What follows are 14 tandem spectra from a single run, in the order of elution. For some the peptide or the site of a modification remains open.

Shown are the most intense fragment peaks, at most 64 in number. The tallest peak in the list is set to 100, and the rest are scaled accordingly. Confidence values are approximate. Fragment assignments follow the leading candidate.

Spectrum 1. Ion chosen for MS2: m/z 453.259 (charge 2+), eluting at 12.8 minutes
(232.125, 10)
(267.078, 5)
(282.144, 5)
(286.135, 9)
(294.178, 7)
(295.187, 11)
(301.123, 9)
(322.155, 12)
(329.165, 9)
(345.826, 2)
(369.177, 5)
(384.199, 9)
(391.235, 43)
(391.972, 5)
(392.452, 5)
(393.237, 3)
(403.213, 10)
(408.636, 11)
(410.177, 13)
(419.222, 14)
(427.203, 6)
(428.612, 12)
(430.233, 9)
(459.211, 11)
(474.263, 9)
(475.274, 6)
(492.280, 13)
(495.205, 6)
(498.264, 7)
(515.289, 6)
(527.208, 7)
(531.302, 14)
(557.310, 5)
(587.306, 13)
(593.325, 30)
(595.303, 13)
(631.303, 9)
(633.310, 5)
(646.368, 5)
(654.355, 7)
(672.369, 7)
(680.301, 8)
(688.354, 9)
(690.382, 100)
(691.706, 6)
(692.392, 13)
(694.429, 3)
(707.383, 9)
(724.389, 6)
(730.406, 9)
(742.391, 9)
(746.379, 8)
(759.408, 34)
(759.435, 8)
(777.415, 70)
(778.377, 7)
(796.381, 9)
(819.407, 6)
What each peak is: 294.18 [y(2)], 391.24 [y(3)], 492.28 [y(4)], 593.33 [y(5)], 690.38 [y(6)], 777.42 [y(7)], 515.29 [b(5)], 759.41 [b(7)], 474.26 [y(4)-H2O], 672.37 [y(6)-H2O], 498.26 [b(5)-NH3], 595.30 [b(6)-NH3], 742.39 [b(7)-NH3]
Candidate peptides: {"KSPTTPFK": "secure"}
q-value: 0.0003

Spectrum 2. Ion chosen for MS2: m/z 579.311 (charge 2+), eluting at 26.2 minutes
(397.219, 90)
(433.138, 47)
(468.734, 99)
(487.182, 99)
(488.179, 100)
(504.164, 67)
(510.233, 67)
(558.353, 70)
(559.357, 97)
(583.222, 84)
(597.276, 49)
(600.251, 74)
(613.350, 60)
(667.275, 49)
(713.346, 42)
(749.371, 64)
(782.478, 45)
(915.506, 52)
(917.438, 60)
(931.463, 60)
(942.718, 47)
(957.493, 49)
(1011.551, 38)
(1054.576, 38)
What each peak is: 558.35 [y(5)], 487.18 [b(4)], 600.25 [b(5)], 713.35 [b(6)], 782.48 [y(7)-NH3]
Candidate peptides: {"NEDQIIVAQK": "probable"}
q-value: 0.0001

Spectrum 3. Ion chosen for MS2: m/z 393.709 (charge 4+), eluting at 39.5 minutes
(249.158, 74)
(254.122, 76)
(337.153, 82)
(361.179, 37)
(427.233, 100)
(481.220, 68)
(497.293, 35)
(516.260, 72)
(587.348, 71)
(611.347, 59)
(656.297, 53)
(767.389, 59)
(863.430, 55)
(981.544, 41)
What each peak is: 361.18 [y(3)], 587.35 [y(5)], 427.23 [y(7)^2], 981.54 [y(8)]
Candidate peptides: {"ALGADYKHELLGER": "probable"}
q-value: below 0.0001

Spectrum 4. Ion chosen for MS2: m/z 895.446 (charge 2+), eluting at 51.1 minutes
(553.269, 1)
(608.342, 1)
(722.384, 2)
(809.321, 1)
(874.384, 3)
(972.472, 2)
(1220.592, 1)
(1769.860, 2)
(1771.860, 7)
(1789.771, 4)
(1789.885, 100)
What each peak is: 608.34 [y(6)], 722.38 [y(7)], 972.47 [y(9)], 1220.59 [y(11)], 553.27 [b(5)-NH3], 1789.89 [precursor]
Candidate peptides: {"KNQQATFSYNGFSGIK": "probable"}
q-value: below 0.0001

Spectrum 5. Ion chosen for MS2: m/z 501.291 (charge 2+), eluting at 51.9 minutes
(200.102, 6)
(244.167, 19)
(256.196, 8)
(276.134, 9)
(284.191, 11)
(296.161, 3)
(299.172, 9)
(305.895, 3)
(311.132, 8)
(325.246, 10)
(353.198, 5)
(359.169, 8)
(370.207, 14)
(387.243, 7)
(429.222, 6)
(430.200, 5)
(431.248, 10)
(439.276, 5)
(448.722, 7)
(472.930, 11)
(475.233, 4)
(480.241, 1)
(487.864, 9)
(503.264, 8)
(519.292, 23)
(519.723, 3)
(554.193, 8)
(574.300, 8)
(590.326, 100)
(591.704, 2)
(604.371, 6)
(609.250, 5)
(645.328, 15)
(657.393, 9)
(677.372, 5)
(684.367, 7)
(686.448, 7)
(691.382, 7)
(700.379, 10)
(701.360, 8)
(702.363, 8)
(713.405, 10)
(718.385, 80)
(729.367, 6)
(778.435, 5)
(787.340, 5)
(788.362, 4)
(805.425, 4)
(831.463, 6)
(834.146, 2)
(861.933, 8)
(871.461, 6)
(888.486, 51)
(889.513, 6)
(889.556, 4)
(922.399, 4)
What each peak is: 244.17 [y(2)], 519.29 [y(4)], 590.33 [y(5)], 718.39 [y(6)], 831.46 [y(7)], 888.49 [y(8)], 284.19 [b(3)], 701.36 [y(6)-NH3], 871.46 [y(8)-NH3], 256.20 [a(3)], 200.10 [int. QA], 276.13 [int. FQ], 299.17 [int. GIQ], 370.21 [int. GIQA]
Candidate peptides: {"LGIQAFQPK": "secure"}
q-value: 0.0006

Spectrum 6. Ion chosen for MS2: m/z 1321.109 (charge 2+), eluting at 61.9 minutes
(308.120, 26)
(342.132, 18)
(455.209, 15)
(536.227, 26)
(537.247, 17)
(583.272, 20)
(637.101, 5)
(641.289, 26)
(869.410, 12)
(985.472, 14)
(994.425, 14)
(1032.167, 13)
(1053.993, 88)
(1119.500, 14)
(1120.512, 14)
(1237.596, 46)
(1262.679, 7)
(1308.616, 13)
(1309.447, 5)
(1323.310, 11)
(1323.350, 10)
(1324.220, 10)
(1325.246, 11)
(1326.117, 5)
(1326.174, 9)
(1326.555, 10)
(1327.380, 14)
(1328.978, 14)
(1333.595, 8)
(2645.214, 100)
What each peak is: 869.41 [y(7)], 1237.60 [y(11)], 1308.62 [y(12)], 308.12 [b(3)], 536.23 [b(5)], 1333.60 [b(13)], 455.21 [int. IDPE], 583.27 [int. PEVEQ]
Candidate peptides: {"YSGIDPEVEQGGTAPGVDSNNFYPK": "uncertain"}

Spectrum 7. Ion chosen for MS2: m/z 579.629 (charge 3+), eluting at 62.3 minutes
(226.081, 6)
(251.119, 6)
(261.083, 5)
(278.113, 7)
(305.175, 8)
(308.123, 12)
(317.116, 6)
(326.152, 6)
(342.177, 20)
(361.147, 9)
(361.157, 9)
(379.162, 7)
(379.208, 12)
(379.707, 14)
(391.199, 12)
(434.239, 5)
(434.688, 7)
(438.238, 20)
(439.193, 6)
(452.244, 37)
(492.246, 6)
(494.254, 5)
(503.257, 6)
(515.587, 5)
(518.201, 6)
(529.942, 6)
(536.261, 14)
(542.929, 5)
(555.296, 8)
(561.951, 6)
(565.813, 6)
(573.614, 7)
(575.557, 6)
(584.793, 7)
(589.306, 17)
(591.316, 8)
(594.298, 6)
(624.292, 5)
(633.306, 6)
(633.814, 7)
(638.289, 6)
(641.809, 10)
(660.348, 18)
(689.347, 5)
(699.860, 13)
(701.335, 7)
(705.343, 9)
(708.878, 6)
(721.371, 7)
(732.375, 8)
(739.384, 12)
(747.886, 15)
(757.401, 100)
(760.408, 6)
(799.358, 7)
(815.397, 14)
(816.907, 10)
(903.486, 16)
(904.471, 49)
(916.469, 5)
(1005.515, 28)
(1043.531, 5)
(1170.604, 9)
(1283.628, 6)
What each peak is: 452.24 [y(4)], 589.31 [y(5)], 660.35 [y(6)], 757.40 [y(7)], 379.21 [y(7)^2], 904.47 [y(8)], 1005.52 [y(9)], 503.26 [y(9)^2], 584.79 [y(10)^2], 641.81 [y(11)^2], 747.89 [y(13)^2], 342.18 [b(3)], 732.38 [b(6)], 434.24 [y(4)-H2O], 739.38 [y(7)-H2O], 494.25 [y(9)-H2O^2], 633.31 [y(11)-NH3^2], 689.35 [y(12)-H2O^2], 226.08 [b(2)-NH3], 438.24 [b(4)-NH3], 815.40 [b(7)-H2O], 278.11 [int. NY], 379.16 [int. NYT], 391.20 [int. LNY], 492.25 [int. LNYT]
Candidate peptides: {"NQVLNYTFPAHFTGK": "secure"}
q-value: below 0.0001

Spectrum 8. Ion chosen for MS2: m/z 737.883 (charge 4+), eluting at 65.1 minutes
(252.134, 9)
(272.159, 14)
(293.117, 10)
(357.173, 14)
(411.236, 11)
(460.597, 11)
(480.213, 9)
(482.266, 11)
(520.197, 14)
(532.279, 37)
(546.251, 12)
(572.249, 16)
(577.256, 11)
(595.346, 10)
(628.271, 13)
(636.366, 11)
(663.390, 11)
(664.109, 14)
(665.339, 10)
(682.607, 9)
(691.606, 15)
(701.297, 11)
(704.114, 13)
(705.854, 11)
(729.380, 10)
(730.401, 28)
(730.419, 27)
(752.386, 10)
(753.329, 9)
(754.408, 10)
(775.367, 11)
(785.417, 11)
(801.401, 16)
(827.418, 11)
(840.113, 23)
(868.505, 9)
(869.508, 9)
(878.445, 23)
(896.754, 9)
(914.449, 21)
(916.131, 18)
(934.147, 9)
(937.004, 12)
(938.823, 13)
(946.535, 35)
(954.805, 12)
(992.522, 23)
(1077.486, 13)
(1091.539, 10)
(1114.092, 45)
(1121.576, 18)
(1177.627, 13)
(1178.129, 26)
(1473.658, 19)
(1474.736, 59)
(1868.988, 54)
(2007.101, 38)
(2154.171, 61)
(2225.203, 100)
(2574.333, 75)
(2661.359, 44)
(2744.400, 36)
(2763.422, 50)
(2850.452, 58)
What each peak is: 532.28 [y(4)], 730.42 [y(6)], 460.60 [y(12)^3], 946.54 [y(17)^2], 2007.10 [y(18)], 2154.17 [y(19)], 2225.20 [y(20)], 1177.63 [y(21)^2], 785.42 [y(21)^3], 2574.33 [y(23)], 2661.36 [y(24)], 2744.40 [y(25)-H2O], 357.17 [b(4)-H2O], 577.26 [b(6)-H2O], 272.16 [int. TGL], 1178.13 [y(21)^2 iso1]
Candidate peptides: {"VSTSGYEAFDTGLLQHGKDVIVVNKDR": "probable"}
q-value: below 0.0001

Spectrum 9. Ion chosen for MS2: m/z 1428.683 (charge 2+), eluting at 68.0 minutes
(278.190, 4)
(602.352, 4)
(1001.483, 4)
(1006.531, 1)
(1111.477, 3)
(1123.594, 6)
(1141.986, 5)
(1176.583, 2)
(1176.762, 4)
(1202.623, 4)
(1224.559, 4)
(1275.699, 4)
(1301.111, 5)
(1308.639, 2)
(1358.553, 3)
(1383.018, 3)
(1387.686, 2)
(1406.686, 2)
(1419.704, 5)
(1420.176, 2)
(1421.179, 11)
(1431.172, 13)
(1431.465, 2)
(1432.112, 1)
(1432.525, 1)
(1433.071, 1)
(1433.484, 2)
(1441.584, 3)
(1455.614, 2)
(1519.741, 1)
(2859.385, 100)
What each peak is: 602.35 [y(5)], 1176.58 [y(11)], 1519.74 [y(14)], 1111.48 [b(10)], 1224.56 [b(11)], 1387.69 [y(13)-H2O], 1419.70 [precursor-H2O^2], 1420.18 [precursor-NH3^2]
Candidate peptides: {"FDNAYGTNDLILNTQGNTTSNNEVLK": "uncertain"}

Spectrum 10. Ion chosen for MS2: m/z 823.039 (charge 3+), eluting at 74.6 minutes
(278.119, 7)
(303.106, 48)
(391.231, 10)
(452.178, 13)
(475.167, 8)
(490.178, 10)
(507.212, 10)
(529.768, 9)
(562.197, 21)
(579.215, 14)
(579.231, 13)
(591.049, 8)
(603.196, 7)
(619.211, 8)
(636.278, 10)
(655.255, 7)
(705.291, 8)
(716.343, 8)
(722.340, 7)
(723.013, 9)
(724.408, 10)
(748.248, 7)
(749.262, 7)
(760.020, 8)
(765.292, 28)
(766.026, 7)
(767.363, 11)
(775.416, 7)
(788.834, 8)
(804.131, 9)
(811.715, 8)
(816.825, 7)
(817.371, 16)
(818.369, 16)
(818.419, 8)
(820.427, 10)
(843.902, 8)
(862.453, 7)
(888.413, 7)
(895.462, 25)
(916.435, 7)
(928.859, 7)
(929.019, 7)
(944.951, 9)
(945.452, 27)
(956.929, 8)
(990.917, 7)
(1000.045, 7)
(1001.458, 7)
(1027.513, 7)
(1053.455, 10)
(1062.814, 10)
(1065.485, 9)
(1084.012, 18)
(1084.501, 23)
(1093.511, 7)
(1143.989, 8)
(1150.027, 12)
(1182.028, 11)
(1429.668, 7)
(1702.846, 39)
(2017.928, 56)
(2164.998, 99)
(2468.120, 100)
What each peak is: 391.23 [y(3)], 724.41 [y(6)], 895.46 [y(8)], 529.77 [y(9)^2], 1702.85 [y(14)], 916.44 [y(15)^2], 944.95 [y(16)^2], 2017.93 [y(17)], 2165.00 [y(18)], 722.34 [y(18)^3], 579.22 [b(5)], 765.29 [b(7)], 705.29 [b(12)^2], 820.43 [y(7)-H2O], 562.20 [b(5)-NH3], 619.21 [b(6)-NH3], 748.25 [b(7)-NH3], 817.37 [precursor-NH3^3]
Candidate peptides: {"NGMFEGEPERDFYGNFSVPFK": "probable"}
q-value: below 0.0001

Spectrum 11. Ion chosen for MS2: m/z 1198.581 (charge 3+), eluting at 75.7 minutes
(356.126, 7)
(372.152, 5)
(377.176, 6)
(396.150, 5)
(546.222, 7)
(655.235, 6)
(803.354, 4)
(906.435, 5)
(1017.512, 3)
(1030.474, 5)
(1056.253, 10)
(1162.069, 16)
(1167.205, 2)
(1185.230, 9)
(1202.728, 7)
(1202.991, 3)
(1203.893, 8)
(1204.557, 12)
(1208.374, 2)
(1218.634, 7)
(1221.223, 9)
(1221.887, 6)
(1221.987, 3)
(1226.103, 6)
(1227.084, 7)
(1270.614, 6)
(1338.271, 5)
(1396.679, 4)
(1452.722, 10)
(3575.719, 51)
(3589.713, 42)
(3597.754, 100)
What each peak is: 1226.10 [y(22)^2], 1452.72 [y(26)^2], 372.15 [b(3)], 546.22 [b(5)], 803.35 [b(8)], 1030.47 [b(10)]
Candidate peptides: {"QENSSSGINIIEPGTEYISNFTTHTINAPTETK": "uncertain"}

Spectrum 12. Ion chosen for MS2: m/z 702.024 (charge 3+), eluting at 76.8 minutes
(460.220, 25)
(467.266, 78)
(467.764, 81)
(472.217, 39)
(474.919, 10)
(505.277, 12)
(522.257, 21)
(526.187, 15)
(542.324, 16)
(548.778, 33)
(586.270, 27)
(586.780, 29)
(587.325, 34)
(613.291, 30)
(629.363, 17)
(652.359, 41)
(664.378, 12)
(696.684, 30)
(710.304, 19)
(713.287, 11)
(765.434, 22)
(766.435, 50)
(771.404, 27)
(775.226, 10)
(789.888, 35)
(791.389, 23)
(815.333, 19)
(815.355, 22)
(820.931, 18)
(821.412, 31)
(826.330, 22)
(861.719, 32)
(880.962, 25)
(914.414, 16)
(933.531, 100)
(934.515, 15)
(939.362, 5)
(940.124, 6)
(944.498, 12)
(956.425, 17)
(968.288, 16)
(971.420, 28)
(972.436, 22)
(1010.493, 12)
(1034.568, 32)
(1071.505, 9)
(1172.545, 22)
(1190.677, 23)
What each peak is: 505.28 [y(4)], 652.36 [y(5)], 765.43 [y(6)], 933.53 [y(8)], 467.27 [y(8)^2], 1034.57 [y(9)], 1190.68 [y(11)], 820.93 [y(15)^2], 815.33 [b(7)], 914.41 [b(8)], 971.42 [b(9)], 586.27 [b(11)^2], 587.33 [y(11)-NH3^2], 791.39 [b(15)-H2O^2], 467.76 [y(8)^2 iso1]
Candidate peptides: {"YKGDGMYVGVTPALFINMK": "secure"}
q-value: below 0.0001

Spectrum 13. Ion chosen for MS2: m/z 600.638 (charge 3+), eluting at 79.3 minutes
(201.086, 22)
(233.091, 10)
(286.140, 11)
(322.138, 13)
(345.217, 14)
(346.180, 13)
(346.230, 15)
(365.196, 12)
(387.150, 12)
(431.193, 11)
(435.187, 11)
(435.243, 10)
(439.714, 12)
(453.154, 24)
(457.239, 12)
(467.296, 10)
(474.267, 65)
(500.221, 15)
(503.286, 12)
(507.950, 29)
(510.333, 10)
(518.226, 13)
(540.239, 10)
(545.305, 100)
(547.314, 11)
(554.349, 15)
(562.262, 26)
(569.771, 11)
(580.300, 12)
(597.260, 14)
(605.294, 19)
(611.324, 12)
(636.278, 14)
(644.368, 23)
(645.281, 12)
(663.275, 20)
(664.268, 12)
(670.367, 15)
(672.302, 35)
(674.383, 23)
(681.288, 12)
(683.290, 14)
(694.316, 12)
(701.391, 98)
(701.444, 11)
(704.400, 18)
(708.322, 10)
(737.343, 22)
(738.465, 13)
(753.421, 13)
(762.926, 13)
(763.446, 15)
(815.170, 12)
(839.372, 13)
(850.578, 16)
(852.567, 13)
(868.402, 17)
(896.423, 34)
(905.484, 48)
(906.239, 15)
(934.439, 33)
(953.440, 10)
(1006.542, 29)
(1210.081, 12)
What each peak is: 474.27 [y(4)], 545.31 [y(5)], 644.37 [y(6)], 701.39 [y(7)], 905.48 [y(9)], 1006.54 [y(10)], 681.29 [b(6)], 457.24 [y(4)-NH3], 346.18 [b(3)-H2O], 663.28 [b(6)-H2O], 934.44 [b(9)-H2O], 286.14 [int. VAD], 431.19 [int. ADMI]
Candidate peptides: {"YTVADMITGFGVAEAVR": "probable"}
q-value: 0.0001

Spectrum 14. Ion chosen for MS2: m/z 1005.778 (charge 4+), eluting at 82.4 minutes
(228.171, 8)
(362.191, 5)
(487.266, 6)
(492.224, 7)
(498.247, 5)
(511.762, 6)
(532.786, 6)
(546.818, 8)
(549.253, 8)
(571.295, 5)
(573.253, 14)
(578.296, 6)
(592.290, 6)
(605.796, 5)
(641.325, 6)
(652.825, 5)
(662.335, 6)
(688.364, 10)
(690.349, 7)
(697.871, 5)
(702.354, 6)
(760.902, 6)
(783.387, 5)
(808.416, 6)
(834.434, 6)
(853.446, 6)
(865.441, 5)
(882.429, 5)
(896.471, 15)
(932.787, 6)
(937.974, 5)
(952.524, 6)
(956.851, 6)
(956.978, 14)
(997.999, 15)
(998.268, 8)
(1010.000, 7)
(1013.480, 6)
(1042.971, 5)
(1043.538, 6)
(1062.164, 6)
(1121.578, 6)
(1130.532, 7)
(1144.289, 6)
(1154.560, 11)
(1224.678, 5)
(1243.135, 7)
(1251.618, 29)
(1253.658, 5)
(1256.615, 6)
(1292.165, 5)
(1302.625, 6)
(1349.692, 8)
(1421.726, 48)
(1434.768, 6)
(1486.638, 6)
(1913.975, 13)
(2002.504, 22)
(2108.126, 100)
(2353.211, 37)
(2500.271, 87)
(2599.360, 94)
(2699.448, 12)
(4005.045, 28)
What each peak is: 882.43 [y(7)], 2108.13 [y(19)], 2353.21 [y(21)], 2500.27 [y(22)], 2599.36 [y(23)], 1349.69 [y(24)^2], 573.25 [b(5)], 783.39 [b(7)], 896.47 [b(8)], 1154.56 [b(11)], 1251.62 [b(12)], 1421.73 [b(14)], 760.90 [b(15)^2], 834.43 [b(16)^2], 956.98 [b(18)^2], 1253.66 [b(35)^3], 511.76 [b(10)-H2O^2], 652.83 [b(13)-H2O^2], 702.35 [b(14)-H2O^2], 492.22 [int. VFNM]
Candidate peptides: {"DVDKDPLLGSNPAVVFNMPLSSGLLTDKLTTNYLESR": "probable"}
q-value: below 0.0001

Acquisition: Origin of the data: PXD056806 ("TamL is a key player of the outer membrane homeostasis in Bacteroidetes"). The sample derives from Flavobacterium johnsoniae. Recorded for this sample: medium: CYE medium. The proteins were cleaved with trypsin. MS/MS acquired on timsTOF Pro.